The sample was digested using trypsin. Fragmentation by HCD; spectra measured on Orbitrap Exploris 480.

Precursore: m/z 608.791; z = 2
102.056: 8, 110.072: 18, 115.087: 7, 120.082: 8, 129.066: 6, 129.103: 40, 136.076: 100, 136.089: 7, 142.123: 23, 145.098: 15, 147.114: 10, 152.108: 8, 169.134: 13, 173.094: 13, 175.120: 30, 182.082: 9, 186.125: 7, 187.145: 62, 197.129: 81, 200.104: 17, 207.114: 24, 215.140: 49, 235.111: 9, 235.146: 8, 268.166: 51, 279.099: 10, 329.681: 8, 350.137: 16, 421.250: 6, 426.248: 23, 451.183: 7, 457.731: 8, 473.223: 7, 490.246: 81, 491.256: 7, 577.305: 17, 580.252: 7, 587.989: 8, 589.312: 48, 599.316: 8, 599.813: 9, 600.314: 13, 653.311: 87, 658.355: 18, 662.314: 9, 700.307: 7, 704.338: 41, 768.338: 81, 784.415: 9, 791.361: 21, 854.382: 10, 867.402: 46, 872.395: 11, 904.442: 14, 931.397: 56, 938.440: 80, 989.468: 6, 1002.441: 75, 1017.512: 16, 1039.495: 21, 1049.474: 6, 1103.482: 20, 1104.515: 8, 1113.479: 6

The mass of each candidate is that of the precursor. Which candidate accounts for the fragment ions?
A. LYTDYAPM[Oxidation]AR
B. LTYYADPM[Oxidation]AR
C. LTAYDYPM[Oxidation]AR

Answer C: LTAYDYPM[Oxidation]AR. Count of matched b and y ions: 3 for A, 5 for B and 8 for C.

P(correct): 85%
Not ruled out: LTAYDYP[Oxidation]MAR, 10%
Fragment assignments, taking the likeliest candidate:
136.076: Imm-Y
653.311: y5
490.246: y4
197.129: b2-H2O
768.338: y6
938.440: y8-CH4SO
1002.441: y8
187.145: a2
931.397: y7
268.166: b3-H2O
215.140: b2
589.312: y5-CH4SO
867.402: y7-CH4SO
704.338: y6-CH4SO
175.120: y1
426.248: y4-CH4SO
1039.495: y9-CH4SO
1103.482: y9
350.137: AYD internal
145.098: TA-CO internal
173.094: TA internal
279.099: YD internal
473.223: y4-NH3
451.183: TAYD internal